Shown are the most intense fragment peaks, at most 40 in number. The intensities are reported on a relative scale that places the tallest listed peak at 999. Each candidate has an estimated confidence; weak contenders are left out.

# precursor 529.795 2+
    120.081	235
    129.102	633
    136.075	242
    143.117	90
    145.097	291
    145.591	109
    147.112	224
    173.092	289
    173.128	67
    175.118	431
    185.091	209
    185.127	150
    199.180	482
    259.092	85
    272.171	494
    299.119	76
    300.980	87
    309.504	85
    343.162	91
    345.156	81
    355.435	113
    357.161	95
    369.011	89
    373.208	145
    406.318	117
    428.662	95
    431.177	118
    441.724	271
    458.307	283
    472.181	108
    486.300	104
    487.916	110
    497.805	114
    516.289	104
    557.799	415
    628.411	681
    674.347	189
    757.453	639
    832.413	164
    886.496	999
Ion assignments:
  886.496 y8
  628.411 y6
  757.453 y7
  175.118 y1
  145.097 a2
  173.092 b2
  458.307 y4
  431.177 b4
Sequence: TAEEVAALVR
Reliability: near certain, 99%
Modifications: none | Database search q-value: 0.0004 | Measured neutral mass: 1057.575 Da | Order taken from the database: T1-A2, V5-A6, A7-V9

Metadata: Sample species: Arabidopsis thaliana. Sample conditions: strain: Col-0; extract: anti-YFP co-immunoprecipitate. The proteins had been digested by trypsin. Spectra were acquired on Q Exactive. Fragment m/z values are singly charged equivalents where a charge could be assigned, and as recorded otherwise.